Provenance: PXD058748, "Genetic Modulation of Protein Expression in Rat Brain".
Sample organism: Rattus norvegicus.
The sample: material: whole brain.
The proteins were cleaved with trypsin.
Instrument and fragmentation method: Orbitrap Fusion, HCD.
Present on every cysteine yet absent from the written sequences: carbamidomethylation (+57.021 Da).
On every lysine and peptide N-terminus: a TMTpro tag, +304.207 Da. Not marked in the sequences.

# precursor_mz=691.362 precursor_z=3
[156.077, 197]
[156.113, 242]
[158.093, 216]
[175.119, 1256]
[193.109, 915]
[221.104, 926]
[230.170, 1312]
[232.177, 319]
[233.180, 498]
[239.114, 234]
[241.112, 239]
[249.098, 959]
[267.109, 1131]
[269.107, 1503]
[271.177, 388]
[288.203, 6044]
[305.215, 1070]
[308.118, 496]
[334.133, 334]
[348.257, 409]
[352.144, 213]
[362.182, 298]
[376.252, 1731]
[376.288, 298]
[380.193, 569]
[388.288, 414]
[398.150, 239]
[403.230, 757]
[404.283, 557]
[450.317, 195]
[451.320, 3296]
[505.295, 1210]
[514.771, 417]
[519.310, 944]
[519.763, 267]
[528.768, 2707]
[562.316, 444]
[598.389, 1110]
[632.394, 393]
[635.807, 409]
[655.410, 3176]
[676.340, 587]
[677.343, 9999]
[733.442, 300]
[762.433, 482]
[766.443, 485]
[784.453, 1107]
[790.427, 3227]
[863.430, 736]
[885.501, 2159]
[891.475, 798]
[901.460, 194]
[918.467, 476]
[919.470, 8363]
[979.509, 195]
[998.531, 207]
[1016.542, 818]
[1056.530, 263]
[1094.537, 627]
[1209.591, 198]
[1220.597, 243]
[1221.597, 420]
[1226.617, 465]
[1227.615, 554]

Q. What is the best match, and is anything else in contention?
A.
  AEGDIEHMTEGFK (99%)

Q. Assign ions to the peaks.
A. {"451.320": "y1", "598.389": "y2", "655.410": "y3", "784.453": "y4", "885.501": "y5", "1016.542": "y6", "376.252": "b1", "505.295": "b2", "562.316": "b3", "677.343": "b4", "790.427": "b5", "919.470": "b6", "1056.530": "b7", "528.768": "b7 2+", "766.443": "y4-H2O", "998.531": "y6-H2O", "901.460": "b6-H2O", "519.763": "b7-H2O 2+", "635.807": "b9-H2O 2+", "348.257": "a1", "762.433": "a5", "891.475": "a6", "239.114": "internal EH-CO", "241.112": "internal HM-CO", "249.098": "internal EH-H2O", "267.109": "internal EH", "269.107": "internal HM", "362.182": "internal IEH-H2O", "380.193": "internal IEH", "398.150": "internal EHM", "305.215": "cleaved tag"}

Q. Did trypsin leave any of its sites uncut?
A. No, none.